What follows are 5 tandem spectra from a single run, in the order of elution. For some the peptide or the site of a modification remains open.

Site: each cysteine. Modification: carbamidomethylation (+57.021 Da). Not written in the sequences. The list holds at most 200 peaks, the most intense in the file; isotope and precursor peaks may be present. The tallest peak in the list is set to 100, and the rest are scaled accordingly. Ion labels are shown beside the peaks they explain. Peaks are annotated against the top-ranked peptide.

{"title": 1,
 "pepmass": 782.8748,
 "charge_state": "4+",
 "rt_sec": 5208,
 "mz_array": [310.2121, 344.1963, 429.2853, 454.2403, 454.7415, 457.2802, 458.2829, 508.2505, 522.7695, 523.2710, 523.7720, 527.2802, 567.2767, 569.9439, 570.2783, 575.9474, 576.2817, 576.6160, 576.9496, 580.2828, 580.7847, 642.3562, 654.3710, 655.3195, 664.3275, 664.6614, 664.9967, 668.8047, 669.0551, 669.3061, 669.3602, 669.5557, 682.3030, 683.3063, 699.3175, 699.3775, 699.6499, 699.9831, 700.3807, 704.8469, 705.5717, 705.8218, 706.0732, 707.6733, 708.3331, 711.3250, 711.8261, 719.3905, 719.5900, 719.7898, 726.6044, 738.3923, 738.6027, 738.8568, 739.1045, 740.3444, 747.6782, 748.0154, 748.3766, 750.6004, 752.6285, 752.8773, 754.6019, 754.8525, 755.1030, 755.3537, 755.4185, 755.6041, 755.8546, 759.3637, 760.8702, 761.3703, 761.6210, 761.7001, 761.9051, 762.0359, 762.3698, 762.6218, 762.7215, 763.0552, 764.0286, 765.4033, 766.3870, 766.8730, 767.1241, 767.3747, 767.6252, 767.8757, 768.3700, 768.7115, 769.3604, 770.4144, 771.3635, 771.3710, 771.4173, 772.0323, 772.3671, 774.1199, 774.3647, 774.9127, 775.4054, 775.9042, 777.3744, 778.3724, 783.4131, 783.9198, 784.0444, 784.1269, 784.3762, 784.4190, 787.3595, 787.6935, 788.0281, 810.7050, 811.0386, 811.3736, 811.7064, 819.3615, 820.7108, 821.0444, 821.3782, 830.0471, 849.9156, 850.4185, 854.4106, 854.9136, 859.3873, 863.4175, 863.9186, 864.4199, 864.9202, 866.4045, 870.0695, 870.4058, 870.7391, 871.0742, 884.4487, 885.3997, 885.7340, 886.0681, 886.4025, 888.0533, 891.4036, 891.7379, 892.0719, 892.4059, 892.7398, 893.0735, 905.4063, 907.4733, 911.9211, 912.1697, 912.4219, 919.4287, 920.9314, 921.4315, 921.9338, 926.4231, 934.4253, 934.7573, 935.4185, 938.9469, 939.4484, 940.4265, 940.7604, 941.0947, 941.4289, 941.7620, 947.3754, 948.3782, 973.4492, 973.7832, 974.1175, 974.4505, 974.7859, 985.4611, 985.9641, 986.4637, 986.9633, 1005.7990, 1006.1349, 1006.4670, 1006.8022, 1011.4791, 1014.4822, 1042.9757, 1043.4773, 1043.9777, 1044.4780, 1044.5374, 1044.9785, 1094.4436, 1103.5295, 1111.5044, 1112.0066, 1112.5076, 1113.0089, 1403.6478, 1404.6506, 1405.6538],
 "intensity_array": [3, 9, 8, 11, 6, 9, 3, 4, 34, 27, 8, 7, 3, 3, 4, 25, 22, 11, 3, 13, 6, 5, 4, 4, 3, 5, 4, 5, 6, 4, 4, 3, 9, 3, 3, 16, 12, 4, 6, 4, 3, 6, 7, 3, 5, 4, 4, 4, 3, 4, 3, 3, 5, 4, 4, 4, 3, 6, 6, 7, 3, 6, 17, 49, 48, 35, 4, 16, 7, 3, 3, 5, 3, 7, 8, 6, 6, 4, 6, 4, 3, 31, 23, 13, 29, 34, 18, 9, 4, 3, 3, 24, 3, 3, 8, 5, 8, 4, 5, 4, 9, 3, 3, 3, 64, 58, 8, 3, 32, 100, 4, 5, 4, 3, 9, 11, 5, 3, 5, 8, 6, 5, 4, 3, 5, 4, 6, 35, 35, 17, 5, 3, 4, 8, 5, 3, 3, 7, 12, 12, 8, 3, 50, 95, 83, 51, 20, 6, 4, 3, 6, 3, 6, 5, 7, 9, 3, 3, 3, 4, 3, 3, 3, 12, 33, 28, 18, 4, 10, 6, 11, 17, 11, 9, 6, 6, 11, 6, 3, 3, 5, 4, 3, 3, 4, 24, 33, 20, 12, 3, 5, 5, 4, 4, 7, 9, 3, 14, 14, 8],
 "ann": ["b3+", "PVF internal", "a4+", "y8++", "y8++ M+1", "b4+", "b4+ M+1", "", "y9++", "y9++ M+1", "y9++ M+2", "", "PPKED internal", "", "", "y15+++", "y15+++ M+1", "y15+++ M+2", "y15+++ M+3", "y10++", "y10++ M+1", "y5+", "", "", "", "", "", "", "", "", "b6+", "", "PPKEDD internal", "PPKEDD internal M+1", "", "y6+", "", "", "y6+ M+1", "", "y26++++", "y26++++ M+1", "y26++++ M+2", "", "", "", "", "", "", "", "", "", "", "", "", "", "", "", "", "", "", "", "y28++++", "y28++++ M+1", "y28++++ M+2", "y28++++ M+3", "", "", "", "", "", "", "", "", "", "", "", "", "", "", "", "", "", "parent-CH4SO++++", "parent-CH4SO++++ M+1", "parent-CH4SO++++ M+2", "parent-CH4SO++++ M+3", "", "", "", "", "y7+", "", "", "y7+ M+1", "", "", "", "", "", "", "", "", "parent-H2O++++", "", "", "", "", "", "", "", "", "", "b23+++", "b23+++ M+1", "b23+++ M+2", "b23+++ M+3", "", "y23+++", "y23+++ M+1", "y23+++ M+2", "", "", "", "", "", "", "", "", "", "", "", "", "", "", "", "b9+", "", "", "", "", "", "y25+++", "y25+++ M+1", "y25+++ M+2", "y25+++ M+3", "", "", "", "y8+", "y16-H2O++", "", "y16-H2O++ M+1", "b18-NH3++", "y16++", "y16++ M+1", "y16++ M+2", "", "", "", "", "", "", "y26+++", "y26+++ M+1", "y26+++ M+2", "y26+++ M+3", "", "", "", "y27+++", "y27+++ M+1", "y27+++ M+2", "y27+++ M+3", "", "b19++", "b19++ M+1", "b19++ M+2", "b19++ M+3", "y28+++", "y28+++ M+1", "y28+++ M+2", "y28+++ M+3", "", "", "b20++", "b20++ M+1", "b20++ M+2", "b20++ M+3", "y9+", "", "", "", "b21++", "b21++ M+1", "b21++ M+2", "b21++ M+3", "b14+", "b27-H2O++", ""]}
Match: IPVFPN(+0.98)GSAAM(+15.99)SVDPPKEDDHHAGPELQR
Match probability: 0.80

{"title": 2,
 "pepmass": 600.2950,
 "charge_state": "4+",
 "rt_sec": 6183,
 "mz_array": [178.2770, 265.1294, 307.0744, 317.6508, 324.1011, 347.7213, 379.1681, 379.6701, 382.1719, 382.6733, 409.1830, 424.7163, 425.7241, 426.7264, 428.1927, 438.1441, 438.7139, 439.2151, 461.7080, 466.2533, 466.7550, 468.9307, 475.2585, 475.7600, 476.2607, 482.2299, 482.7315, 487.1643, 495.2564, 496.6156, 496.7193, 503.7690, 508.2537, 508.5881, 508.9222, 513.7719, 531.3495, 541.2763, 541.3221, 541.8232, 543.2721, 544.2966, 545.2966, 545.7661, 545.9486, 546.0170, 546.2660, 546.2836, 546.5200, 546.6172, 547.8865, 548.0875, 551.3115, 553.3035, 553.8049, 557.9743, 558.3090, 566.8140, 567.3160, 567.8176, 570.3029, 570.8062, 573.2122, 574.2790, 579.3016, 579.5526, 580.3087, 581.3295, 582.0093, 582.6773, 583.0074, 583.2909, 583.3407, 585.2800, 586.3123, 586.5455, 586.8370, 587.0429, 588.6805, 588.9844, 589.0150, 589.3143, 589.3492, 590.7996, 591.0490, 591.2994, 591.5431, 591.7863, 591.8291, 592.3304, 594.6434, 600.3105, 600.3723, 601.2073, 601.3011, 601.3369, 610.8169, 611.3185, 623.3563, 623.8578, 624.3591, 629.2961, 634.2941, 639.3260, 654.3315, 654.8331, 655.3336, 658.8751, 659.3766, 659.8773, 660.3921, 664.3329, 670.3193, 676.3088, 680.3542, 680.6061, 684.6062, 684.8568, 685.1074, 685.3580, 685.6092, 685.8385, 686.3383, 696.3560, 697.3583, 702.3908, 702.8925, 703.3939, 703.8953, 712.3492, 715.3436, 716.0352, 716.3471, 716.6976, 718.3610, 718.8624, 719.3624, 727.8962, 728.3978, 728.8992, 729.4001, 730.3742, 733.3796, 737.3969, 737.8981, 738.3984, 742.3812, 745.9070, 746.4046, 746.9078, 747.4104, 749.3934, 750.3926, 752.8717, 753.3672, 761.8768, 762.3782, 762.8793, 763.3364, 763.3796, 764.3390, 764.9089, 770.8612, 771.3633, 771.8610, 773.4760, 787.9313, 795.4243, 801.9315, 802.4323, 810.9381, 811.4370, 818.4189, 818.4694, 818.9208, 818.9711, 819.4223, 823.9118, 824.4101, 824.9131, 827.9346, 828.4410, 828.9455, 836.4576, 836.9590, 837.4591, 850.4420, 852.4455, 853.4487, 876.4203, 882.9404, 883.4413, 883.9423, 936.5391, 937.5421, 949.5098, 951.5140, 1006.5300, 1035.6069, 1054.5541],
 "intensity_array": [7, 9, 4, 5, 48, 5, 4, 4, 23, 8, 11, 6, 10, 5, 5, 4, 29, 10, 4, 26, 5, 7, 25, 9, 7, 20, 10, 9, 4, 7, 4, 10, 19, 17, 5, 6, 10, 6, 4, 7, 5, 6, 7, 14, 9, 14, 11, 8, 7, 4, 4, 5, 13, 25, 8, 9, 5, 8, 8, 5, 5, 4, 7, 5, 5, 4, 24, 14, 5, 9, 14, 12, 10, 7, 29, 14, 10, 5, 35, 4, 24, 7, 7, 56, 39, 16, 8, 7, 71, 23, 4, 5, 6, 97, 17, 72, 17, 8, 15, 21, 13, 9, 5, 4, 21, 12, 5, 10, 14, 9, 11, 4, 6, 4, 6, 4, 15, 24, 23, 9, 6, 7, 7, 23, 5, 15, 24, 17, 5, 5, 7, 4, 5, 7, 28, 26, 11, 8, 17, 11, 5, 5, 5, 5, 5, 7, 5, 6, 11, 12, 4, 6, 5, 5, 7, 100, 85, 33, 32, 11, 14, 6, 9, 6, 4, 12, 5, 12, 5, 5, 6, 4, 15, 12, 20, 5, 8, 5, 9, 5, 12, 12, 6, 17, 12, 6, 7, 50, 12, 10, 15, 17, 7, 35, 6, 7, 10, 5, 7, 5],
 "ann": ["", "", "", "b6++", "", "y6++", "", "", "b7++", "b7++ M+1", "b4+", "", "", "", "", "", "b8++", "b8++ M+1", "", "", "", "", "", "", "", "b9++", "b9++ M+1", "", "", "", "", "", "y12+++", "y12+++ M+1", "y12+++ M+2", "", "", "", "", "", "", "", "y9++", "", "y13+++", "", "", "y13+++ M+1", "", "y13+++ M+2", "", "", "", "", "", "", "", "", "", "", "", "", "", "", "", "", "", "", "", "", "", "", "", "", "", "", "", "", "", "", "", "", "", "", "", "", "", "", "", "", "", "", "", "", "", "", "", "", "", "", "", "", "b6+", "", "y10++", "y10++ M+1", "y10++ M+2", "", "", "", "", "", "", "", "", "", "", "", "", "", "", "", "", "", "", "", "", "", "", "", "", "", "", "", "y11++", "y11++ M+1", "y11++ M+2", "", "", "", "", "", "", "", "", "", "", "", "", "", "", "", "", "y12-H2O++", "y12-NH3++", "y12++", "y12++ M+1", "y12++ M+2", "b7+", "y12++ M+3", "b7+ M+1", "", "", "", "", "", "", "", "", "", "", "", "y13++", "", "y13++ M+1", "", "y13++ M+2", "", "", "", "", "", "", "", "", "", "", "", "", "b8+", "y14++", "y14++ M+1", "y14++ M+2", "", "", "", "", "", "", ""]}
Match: HSPSPQEISQW(+31.99)M(+15.99)FTHIAVVR
Match probability: 0.35

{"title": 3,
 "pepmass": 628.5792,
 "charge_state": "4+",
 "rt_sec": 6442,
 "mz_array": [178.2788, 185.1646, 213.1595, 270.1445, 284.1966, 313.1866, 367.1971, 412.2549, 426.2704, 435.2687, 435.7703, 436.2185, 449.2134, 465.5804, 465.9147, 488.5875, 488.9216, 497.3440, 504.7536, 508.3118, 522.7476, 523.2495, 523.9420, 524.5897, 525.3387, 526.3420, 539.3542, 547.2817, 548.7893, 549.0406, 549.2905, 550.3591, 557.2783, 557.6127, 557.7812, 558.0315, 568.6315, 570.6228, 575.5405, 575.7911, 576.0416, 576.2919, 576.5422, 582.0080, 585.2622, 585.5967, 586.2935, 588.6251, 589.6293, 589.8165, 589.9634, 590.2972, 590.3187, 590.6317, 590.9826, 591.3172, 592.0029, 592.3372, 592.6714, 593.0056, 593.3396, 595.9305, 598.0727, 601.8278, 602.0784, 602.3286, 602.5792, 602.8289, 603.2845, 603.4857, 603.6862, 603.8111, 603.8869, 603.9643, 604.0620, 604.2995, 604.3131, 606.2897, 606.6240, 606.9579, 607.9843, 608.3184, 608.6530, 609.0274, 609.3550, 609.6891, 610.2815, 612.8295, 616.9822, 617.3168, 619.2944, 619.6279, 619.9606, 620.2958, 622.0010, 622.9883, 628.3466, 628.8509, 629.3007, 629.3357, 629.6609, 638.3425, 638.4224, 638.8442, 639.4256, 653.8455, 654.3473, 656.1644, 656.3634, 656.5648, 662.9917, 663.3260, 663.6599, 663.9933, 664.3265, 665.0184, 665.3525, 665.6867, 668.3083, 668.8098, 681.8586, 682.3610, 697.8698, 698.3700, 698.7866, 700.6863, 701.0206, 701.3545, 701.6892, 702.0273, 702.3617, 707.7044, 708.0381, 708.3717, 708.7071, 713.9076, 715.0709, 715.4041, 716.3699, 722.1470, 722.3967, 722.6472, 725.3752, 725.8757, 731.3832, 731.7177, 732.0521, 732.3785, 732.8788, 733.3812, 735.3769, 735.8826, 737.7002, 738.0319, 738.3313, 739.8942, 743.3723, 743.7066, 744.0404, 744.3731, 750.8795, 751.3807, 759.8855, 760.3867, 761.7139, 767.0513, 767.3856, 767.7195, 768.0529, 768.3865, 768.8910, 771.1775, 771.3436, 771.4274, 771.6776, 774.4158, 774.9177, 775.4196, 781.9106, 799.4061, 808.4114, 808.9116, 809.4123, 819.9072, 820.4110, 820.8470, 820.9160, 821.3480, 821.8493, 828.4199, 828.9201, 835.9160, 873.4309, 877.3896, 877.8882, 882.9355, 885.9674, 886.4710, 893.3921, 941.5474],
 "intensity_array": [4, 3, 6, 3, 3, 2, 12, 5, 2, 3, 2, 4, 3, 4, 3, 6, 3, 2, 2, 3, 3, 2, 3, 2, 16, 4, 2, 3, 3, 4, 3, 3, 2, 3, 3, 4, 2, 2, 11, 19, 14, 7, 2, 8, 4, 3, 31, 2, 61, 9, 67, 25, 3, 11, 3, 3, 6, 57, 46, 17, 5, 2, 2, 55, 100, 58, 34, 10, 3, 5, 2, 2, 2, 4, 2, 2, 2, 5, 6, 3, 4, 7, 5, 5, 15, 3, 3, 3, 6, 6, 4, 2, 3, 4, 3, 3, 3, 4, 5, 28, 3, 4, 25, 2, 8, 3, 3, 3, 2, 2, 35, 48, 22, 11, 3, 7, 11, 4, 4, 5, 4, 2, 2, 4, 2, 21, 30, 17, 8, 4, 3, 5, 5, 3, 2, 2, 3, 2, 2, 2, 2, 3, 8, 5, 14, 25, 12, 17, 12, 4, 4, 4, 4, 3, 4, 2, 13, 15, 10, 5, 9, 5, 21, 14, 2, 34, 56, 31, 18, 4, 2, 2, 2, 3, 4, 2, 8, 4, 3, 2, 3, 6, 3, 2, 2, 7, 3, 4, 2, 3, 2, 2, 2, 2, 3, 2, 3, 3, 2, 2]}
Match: no reliable match

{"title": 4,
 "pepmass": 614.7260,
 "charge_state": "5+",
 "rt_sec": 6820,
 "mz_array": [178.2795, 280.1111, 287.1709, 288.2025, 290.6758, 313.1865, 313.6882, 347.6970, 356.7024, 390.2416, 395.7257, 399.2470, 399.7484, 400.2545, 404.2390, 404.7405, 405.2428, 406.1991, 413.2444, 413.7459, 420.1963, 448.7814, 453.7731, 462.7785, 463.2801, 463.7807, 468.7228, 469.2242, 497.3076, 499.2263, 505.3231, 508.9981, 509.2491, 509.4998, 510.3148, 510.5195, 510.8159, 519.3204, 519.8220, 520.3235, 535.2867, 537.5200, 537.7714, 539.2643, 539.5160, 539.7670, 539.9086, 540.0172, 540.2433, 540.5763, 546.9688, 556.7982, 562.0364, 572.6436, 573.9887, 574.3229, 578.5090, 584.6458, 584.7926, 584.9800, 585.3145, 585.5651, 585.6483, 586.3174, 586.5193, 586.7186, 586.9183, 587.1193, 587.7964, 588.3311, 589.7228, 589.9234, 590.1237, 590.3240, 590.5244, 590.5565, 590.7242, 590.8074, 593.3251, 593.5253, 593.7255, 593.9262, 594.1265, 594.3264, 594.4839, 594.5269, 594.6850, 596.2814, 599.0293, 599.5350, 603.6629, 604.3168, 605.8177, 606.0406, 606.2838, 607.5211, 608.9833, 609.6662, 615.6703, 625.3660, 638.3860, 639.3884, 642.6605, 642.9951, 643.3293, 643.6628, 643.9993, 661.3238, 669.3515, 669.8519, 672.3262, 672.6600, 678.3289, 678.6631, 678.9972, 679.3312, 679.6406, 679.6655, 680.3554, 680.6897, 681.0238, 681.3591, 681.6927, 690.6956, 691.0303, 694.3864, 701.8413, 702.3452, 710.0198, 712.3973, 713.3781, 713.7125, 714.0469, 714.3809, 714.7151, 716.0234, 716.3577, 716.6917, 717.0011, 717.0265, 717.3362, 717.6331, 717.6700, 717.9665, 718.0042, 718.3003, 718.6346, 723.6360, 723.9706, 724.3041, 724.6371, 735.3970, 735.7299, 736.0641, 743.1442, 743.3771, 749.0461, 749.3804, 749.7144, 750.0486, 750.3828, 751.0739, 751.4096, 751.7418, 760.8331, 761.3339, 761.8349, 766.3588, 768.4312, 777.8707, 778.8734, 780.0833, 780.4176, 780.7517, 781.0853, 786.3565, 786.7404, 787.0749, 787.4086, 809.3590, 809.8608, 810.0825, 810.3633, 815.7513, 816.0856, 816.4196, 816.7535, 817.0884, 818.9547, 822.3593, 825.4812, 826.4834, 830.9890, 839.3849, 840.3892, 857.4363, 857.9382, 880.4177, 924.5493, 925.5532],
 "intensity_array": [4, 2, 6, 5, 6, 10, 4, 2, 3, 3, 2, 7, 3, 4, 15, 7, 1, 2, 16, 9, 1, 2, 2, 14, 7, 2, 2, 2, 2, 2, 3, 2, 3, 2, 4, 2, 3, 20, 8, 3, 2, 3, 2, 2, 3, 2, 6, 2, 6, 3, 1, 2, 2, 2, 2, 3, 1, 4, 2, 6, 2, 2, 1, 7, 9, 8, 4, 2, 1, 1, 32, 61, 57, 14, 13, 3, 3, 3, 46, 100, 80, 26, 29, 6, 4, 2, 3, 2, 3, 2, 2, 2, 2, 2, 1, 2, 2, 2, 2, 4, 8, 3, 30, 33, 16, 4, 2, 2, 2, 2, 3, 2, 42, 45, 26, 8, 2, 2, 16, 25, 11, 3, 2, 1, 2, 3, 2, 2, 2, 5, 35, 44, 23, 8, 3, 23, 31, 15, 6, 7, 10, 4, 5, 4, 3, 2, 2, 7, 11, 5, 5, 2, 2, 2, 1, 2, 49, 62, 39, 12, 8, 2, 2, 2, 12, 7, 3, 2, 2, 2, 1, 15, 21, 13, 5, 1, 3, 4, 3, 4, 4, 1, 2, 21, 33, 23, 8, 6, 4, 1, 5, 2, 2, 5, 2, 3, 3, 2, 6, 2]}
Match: unknown

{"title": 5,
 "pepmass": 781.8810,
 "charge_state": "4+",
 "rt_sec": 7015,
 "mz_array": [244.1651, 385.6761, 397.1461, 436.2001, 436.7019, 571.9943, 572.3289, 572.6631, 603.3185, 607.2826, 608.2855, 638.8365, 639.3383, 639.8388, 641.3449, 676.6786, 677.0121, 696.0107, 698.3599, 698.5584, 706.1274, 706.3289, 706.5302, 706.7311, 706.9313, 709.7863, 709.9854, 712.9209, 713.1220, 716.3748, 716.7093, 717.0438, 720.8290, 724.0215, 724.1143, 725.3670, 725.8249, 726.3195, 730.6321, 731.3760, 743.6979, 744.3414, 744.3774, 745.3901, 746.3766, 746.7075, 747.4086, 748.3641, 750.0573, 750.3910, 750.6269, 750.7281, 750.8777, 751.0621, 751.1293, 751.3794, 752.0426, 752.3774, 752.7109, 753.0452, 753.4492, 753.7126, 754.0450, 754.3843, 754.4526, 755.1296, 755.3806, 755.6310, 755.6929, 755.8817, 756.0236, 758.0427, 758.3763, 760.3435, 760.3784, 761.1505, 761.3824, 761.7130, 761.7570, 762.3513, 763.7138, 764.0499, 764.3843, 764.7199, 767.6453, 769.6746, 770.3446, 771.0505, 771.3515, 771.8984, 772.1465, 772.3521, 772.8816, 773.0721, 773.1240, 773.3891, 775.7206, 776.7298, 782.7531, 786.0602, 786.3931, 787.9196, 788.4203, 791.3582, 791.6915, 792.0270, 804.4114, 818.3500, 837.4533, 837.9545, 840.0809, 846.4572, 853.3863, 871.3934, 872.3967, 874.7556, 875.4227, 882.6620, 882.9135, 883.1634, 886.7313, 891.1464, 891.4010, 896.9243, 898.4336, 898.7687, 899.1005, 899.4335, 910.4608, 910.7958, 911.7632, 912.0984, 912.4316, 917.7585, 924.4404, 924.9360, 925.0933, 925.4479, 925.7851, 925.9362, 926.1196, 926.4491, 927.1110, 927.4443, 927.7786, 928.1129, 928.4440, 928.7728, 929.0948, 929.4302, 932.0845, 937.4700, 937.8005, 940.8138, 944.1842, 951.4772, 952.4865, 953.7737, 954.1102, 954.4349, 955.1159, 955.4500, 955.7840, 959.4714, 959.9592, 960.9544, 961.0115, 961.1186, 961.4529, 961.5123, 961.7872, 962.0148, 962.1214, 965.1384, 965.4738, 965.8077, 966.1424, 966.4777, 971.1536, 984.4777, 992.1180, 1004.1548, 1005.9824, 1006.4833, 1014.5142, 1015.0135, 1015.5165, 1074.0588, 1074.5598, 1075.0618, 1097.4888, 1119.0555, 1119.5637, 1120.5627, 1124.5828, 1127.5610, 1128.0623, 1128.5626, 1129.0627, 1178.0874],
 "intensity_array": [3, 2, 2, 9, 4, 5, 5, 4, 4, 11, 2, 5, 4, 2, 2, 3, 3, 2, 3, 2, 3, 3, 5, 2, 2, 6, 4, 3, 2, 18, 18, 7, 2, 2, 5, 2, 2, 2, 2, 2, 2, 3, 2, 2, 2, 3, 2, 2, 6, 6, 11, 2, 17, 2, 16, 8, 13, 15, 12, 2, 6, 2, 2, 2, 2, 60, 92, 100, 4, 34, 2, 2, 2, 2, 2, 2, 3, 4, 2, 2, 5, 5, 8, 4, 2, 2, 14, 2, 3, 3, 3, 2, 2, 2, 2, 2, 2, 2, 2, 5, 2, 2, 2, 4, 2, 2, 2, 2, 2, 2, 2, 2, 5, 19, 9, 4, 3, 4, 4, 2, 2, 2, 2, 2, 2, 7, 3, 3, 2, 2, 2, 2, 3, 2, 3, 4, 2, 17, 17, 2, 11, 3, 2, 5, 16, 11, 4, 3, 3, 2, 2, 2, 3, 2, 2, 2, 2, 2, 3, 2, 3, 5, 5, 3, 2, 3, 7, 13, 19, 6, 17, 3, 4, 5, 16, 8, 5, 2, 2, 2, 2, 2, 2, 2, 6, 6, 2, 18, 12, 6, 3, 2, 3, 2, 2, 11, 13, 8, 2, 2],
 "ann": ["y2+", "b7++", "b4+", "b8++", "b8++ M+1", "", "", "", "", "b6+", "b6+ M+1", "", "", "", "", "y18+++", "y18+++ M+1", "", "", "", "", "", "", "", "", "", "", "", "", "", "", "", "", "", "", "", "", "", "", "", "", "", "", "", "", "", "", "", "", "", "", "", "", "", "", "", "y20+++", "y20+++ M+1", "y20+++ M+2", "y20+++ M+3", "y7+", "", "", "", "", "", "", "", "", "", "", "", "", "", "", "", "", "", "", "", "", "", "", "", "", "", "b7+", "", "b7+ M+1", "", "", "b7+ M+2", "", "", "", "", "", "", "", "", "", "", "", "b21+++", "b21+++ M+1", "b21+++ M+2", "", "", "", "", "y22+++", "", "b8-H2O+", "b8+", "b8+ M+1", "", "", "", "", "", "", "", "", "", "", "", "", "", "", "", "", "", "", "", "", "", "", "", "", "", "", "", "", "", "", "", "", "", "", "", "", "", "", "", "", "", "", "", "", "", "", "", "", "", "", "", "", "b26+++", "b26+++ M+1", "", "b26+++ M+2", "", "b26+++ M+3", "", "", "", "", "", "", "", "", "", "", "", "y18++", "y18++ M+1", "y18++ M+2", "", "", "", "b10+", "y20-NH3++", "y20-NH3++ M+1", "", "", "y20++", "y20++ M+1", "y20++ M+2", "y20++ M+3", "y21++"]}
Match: HGSDPLYTPEPDTCH(+15.99)ELLGHVPLLADPK
Match probability: 0.15
Runners-up: HGSDPLYTPEPDTCHELLGH(+15.99)VPLLADPK (0.10); HGSDPLYTPEP(+15.99)DTCHELLGHVPLLADPK (0.10)
The site of the modification is ambiguous.

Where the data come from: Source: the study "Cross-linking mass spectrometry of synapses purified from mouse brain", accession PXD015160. Source organism: Mus musculus. Cross-linking mass spectrometry of mouse hippocampal synaptosomes cross-linked with DSSO to map synaptic protein complexes. Three biologically independent replicates were analysed, each fractionated by strong cation exchange. Synaptosomes cross-linked with 1 mM DSSO, urea denaturation, DTT/iodoacetamide, Lys-C and trypsin digestion, C18 desalting, SCX fractionation; C18 reversed-phase LC, Orbitrap Fusion CID-MS2-MS3-ETD-MS2. Experimental condition: material: hippocampal synaptosomes; treatment: DSSO cross-linking. Digest: trypsin. The peptide ions were fragmented by CID; the mass spectrometer was LTQ Orbitrap.